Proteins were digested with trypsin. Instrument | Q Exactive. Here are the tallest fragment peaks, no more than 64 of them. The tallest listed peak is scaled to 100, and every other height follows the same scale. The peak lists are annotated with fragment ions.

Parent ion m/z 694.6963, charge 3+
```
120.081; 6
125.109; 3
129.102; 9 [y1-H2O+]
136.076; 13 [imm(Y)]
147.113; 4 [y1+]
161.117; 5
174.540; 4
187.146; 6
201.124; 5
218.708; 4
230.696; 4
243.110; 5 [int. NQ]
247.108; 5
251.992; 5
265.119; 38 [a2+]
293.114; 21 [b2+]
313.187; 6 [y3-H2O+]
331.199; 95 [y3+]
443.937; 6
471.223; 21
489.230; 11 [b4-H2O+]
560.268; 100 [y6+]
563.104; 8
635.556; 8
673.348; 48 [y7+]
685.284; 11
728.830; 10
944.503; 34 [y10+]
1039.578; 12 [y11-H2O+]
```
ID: EYLTYLNQLGTLLGGDPSK
Probability: 0.90
Modified residues: none
Molecular formula: C94H148N22O31
Theoretical neutral mass: 2081.0681 Da
Mass error: -0.5 ppm
Share of listed intensity explained: 78%
Residues the ladder does not order: E1-Y2, L3-L9, G10-L12, G14-D16, P17-S18